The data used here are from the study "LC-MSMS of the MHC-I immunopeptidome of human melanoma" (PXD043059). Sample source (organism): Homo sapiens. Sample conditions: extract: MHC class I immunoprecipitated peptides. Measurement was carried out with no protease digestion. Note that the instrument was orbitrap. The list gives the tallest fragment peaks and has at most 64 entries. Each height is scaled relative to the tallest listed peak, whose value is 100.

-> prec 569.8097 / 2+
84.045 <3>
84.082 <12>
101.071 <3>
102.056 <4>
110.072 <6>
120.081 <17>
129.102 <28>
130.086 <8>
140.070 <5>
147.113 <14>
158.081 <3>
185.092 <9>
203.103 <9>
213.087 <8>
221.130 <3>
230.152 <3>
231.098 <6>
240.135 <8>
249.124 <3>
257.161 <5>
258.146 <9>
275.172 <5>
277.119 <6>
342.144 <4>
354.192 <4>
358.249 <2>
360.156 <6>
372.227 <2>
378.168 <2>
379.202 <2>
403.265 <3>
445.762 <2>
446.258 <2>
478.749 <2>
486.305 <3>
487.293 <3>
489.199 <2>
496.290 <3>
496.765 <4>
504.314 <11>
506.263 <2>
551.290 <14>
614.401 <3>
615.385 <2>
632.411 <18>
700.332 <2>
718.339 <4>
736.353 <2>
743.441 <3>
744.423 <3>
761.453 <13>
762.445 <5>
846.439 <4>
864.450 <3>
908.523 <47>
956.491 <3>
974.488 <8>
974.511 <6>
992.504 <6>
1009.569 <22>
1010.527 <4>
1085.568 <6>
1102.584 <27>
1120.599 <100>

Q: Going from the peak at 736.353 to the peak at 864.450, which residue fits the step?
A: Taking the difference yields 128.097, in agreement with lysine (K), residue mass 128.095.

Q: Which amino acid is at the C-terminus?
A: K, that is, lysine.

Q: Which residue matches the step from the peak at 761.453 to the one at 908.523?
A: The gap is 147.070, which matches phenylalanine (F), residue mass 147.068.

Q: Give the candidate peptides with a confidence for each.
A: ETFEKTKQK, probability 99%

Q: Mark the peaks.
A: {"147.113": "y1", "275.172": "y2", "403.265": "y3", "504.314": "y4", "632.411": "y5", "761.453": "y6", "908.523": "y7", "1009.569": "y8", "231.098": "b2", "378.168": "b3", "736.353": "b6", "864.450": "b7", "992.504": "b8", "129.102": "y1-H2O", "130.086": "y1-NH3", "257.161": "y2-H2O", "258.146": "y2-NH3", "486.305": "y4-H2O", "487.293": "y4-NH3", "614.401": "y5-H2O", "615.385": "y5-NH3", "743.441": "y6-H2O", "744.423": "y6-NH3", "372.227": "y6-H2O++", "445.762": "y7-H2O++", "213.087": "b2-H2O", "360.156": "b3-H2O", "489.199": "b4-H2O", "718.339": "b6-H2O", "846.439": "b7-H2O", "974.488": "b8-H2O", "102.056": "a1", "203.103": "a2", "221.130": "internal TF-CO", "230.152": "internal KT", "249.124": "internal TF", "277.119": "internal FE", "506.263": "internal TFEK", "84.045": "imm E-H2O", "84.082": "imm K-NH3", "101.071": "imm Q", "120.081": "imm F"}

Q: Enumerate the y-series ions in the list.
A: y1, y2, y3, y4, y5, y6, y7 and y8.

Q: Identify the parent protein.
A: Mdm2-binding protein (MTBP, Q96DY7), residues 566 to 574.

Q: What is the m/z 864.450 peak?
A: You are looking at b7 at m/z 864.450, which corresponds to the first 7 residues (ETFEKTK), charge 1+.

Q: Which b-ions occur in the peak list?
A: b2, b3, b6, b7 and b8.